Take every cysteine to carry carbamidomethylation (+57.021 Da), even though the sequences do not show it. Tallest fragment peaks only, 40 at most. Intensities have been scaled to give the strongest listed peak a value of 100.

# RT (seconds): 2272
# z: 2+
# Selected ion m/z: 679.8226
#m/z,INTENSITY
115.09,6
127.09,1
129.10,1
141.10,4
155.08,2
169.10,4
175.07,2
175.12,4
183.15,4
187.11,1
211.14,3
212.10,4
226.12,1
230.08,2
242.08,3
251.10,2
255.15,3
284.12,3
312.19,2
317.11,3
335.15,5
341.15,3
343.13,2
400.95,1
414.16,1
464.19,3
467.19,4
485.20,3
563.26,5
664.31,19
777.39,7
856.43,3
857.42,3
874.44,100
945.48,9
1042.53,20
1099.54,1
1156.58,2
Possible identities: {"DSGGPAPLTVECR": "confident"}
Mods: only the fixed ones | Calculated mass: 1357.6296 Da | Precursor mass error: +0.8 ppm | Bonds covered: 10 of 12 | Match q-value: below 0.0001 | Order not fixed by the main ion series: D1-S2
Assignments: 874.44 y7, 1042.53 y9, 664.31 y5, 945.48 y8, 777.39 y6, 335.15 y2, 563.26 y4, 212.10 internal GGP, 141.10 internal PA-CO, 183.15 internal PL-CO, 467.19 b6-H2O, 175.12 y1, 169.10 internal PA, 857.42 y7-NH3, 464.19 y3, 317.11 b4, 242.08 b3-H2O, 485.20 b6, 211.14 internal PL, 856.43 y7-H2O, 155.08 internal GP, 1156.58 y11, 312.19 internal PLT, 175.07 a2, 226.12 internal GPA, 127.09 internal GP-CO, 414.16 b5

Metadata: Sample origin: Schistosoma mansoni. Adult worms perfused from mice at 45 days, fixed in RNAlater, microdissected; sonicated, RapiGest denaturation, reduction/alkylation, trypsin digestion; nano-LC-MS/MS DDA on Q Exactive HF, Orbitrap Fusion (CID/HCD) or Q Exactive (geLC). Proteolysis was carried out with trypsin.